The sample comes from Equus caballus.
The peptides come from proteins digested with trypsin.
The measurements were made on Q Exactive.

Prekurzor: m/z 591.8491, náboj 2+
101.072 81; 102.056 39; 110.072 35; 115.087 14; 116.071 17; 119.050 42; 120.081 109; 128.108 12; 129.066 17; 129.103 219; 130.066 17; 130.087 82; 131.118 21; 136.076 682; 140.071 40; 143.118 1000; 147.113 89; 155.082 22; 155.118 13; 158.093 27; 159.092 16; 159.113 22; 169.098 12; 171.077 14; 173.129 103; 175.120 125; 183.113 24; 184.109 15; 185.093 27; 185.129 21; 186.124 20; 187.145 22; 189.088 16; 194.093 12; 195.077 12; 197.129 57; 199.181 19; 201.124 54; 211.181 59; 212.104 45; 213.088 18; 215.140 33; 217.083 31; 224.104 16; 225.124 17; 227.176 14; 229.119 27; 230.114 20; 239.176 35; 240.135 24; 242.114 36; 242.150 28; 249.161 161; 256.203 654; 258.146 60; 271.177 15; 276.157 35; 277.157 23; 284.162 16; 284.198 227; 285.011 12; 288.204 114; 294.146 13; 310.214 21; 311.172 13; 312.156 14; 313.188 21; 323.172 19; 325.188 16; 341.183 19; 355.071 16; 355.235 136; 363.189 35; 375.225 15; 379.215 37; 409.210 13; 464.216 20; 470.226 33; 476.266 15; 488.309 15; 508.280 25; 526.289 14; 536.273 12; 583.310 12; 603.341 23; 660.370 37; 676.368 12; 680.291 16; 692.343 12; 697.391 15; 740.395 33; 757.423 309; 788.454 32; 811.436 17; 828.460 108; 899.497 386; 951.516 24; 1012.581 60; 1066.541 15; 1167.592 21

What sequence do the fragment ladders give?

The precursor has m/z 591.8491 and charge 2+, which gives a neutral mass of 1181.684 Da.

y ions in order from the C-terminus, measured from water plus a proton (19.018):
y1 175.120: +156.102 = R
y2 288.204: +113.084 = L/I
y? 660.370: +372.166 = maybe W + W
y? 757.423: +97.053 = P
y? 828.460: +71.037 = A
y? 899.497: +71.037 = A
y? 1012.581: +113.084 = L/I
Mass difference, last y ion to MH+: 170.11 = L/I with the terminal +57.02

b ladder as read from the N-terminus, with a proton (1.007) as the base:
b? 284.198: +283.191 = a stretch of undetermined residues
b? 355.235: +71.037 = A

What the steps support is [+57.0215]-LLAAP<372.166>LR; they leave the rest open. Read L as L or I.

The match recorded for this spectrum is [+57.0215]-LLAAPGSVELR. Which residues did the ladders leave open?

- GSVE: calculated 372.164, observed 372.166
Calculated mass 1181.677 Da; observed 1181.684 Da.

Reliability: 85%
Interpreted peaks: 175.120 (y(1)+) | 288.204 (y(2)+) | 660.370 (y(6)+) | 757.423 (y(7)+) | 379.215 (y(7)++) | 828.460 (y(8)+) | 899.497 (y(9)+) | 1012.581 (y(10)+) | 284.198 (b(2)+) | 355.235 (b(3)+) | 158.093 (y(1)-NH3+) | 271.177 (y(2)-NH3+) | 740.395 (y(7)-NH3+) | 811.436 (y(8)-NH3+) | 143.118 (a(1)+) | 256.203 (a(2)+) | 155.082 (internal PG) | 169.098 (internal AP) | 185.129 (internal LA) | 201.124 (internal VE-CO) | 224.104 (internal PGS-H2O) | 229.119 (internal VE) | 240.135 (internal AAP) | 242.114 (internal PGS) | 341.183 (internal PGSV) | 470.226 (internal PGSVE) | 583.310 (internal PGSVEL) | 102.056 (immonium E)